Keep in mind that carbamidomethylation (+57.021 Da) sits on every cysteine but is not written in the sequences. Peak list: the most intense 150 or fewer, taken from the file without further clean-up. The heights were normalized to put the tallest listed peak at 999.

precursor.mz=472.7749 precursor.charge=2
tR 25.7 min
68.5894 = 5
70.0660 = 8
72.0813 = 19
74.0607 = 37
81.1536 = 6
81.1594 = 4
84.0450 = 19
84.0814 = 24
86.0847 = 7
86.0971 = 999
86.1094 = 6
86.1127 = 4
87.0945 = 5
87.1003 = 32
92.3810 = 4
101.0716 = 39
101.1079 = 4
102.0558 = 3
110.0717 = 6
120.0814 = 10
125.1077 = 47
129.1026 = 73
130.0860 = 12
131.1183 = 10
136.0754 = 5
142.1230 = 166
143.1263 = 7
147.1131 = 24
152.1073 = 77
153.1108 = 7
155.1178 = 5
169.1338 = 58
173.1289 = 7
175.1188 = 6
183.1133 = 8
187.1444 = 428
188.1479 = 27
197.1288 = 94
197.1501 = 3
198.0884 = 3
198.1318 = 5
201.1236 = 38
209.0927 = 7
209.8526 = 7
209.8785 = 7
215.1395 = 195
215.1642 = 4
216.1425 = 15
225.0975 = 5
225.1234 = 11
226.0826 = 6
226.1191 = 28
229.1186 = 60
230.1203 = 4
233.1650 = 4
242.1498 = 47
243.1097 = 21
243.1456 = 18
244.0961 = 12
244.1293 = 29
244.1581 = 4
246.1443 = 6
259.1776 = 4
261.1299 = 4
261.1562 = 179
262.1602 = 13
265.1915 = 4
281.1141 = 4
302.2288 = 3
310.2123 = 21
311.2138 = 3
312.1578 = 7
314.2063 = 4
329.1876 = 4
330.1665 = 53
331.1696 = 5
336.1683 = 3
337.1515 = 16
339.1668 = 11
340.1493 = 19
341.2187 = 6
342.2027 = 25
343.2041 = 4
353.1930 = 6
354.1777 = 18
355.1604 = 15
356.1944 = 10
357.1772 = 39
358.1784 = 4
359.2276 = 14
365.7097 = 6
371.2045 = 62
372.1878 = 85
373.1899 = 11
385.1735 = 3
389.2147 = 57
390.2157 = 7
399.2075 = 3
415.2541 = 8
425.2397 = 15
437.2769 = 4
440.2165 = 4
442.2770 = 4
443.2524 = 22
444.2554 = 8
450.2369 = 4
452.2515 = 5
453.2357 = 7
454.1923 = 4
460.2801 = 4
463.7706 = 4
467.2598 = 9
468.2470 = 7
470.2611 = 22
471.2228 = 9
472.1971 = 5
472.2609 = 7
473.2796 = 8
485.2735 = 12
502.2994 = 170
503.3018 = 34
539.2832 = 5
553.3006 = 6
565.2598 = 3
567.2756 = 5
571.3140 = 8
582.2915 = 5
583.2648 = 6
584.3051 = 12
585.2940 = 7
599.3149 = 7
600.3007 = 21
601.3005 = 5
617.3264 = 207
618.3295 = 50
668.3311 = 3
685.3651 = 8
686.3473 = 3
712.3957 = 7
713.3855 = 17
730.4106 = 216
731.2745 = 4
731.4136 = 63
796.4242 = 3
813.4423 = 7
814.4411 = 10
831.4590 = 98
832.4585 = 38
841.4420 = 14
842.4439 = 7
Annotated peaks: 74.0607 immonium T, 84.0450 immonium Q-NH3, 84.0814 immonium K-NH3, 86.0971 immonium L/I, 101.0716 immonium Q, 101.1079 immonium K, 129.1026 y1-H2O, 130.0860 y1-NH3, 147.1131 y1, 187.1444 a2, 188.1479 a2 M+1, 197.1288 b2-H2O, 198.1318 b2-H2O M+1, 201.1236 internal-LD-CO, 215.1395 b2, 216.1425 b2 M+1, 229.1186 internal-LD, 230.1203 internal-LD M+1, 242.1498 internal-LQ, 243.1097 internal-QN, 243.1456 y2-H2O, 244.1293 y2-NH3, 261.1562 y2, 262.1602 y2 M+1, 310.2123 b3-H2O, 311.2138 b3-H2O M+1, 312.1578 internal-TLD-H2O, 330.1665 internal-TLD, 331.1696 internal-TLD M+1, 342.2027 internal-LDL, 343.2041 internal-LDL M+1, 356.1944 internal-LQN, 357.1772 internal-DLQ, 358.1784 internal-DLQ M+1, 365.7097 y6++, 371.2045 y3-H2O, 372.1878 y3-NH3, 373.1899 y3-NH3 M+1, 389.2147 y3, 390.2157 y3 M+1, 415.2541 a4, 425.2397 b4-H2O, 443.2524 b4, 444.2554 b4 M+1, 463.7706 parent-H2O++, 470.2611 internal-LDLQ, 471.2228 internal-DLQN, 485.2735 y4-NH3, 502.2994 y4, 503.3018 y4 M+1, 599.3149 y5-H2O, 600.3007 y5-NH3, 601.3005 y5-NH3 M+1, 617.3264 y5, 618.3295 y5 M+1, 712.3957 y6-H2O, 713.3855 y6-NH3, 730.4106 y6, 731.4136 y6 M+1, 813.4423 y7-H2O, 831.4590 y7, 832.4585 y7 M+1
Interpretation: LTLDLQNK
Confidence in the match: 99%
Alternatives: nothing close
PTMs: none | Molecular formula: C41H73N11O14 | Calculated mass: 943.5338 Da | Share of listed intensity explained: 80% | Order not fixed by the main ion series: none

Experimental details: Sample organism: Ursus arctos arctos. Peptides were produced with trypsin as the protease. Precursors were fragmented using HCD; instrument: Q Exactive HF.